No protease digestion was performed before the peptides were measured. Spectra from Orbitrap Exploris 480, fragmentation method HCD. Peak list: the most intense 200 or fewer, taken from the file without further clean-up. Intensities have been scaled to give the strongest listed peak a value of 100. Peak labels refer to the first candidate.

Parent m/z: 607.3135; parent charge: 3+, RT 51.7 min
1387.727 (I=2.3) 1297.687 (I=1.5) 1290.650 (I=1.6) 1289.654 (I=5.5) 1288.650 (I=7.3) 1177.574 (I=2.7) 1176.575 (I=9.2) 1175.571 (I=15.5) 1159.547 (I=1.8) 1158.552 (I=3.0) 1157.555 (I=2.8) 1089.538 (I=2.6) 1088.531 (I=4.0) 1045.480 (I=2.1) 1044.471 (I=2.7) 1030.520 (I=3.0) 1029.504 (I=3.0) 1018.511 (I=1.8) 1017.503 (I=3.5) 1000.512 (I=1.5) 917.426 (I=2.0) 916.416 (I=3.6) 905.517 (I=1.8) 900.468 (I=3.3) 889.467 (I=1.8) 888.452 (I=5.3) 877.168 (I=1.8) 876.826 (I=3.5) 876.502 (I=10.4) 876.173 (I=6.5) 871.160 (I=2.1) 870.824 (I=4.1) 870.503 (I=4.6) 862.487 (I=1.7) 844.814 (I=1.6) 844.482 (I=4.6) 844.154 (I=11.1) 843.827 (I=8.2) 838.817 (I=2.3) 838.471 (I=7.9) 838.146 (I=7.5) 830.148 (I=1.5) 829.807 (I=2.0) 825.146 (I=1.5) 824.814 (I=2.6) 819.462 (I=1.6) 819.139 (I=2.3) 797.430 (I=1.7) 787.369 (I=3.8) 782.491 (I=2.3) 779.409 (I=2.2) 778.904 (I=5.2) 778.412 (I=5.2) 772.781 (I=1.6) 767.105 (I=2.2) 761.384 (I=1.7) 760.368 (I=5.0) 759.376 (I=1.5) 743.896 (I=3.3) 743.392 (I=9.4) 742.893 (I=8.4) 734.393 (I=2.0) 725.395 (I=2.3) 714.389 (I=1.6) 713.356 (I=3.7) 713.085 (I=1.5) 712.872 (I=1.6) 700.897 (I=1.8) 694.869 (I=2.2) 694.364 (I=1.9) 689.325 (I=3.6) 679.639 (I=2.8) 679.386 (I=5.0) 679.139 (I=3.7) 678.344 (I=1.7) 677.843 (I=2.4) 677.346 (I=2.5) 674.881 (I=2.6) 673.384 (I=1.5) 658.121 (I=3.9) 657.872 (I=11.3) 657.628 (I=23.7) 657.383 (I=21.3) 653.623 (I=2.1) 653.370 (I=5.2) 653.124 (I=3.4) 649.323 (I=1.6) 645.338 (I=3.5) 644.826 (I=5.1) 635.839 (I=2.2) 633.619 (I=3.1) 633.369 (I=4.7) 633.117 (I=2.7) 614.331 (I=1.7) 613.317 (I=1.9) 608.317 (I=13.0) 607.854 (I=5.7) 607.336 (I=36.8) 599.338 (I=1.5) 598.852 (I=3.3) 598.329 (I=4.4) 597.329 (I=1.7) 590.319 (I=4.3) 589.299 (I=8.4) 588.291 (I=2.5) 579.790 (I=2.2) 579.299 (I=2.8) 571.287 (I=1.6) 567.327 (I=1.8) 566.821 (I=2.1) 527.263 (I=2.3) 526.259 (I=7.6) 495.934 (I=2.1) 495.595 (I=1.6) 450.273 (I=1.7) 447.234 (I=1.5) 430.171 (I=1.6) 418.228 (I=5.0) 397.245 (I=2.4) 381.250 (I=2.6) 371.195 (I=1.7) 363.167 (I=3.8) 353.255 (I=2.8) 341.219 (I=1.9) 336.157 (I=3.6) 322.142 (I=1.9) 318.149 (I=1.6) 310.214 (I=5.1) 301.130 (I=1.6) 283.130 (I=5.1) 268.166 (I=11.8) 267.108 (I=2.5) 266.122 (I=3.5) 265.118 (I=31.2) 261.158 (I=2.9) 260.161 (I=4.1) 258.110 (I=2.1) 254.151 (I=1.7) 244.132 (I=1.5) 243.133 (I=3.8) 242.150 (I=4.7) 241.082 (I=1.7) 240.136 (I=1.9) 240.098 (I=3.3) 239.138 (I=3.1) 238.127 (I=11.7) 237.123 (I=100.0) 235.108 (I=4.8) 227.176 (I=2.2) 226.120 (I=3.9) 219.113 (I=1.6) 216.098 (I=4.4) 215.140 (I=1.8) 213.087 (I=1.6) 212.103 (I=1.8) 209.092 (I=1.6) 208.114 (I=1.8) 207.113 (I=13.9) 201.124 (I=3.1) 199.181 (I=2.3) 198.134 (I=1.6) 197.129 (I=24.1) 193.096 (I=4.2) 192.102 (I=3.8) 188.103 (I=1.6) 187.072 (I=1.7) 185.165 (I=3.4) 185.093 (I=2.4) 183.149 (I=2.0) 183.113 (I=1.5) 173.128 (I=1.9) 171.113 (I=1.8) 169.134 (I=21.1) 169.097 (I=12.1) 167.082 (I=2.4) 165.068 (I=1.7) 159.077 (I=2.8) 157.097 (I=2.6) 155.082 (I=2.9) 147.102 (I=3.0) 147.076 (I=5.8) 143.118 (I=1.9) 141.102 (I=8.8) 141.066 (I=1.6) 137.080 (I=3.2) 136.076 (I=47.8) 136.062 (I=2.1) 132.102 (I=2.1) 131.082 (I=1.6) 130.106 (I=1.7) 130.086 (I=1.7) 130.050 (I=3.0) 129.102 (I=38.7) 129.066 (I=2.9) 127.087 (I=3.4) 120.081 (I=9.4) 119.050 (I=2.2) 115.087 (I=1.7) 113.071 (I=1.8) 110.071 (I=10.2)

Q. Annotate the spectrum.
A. 132.102 y1 +L | 260.161 y2 +Q | 526.259 y4 +HE | 689.325 y5 +Y | 760.368 y6 +A | 888.452 y7 +K | 1017.503 y8 +E | 1088.531 y9 +A | 1175.571 y10 +S | 588.291 y10^2 | 1288.650 y11 +I | 644.826 y11^2 | 1387.727 y12 +V | 694.364 y12^2 | 742.893 y13^2 +P | 495.595 y13^3 | 778.412 y14^2 +A | 265.118 b2 +TY | 336.157 b3 +A | 242.150 y2-18 | 243.133 y2-17 | 371.195 y3-18 | 1157.555 y10-18 | 1158.552 y10-17 | 734.393 y13-17^2 | 318.149 b3-18 | 714.389 b7-18 | 237.123 a2 | 268.166 internal APV | 310.214 internal PVI | 381.250 internal APVI | 397.245 internal PVIS | 430.171 internal YHE | 597.329 internal PVISAE | 110.071 imm. H | 136.076 imm. Y | 137.080 imm. Y iso1 | 238.127 a2 iso1 | 266.122 b2 iso1 | 495.934 y13^3 iso1 | 527.263 y4 iso1 | 694.869 y12^2 iso1 | 743.392 y13^2 iso1 | 743.896 y13^2 iso2 | 1018.511 y8 iso1 | 1089.538 y9 iso1 | 1159.547 y10-17 iso1 | 1176.575 y10 iso1 | 1177.574 y10 iso2 | 1289.654 y11 iso1 | 1290.650 y11 iso2

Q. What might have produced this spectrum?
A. TYAPVISAEKAYHEQL
P(correct): 0.99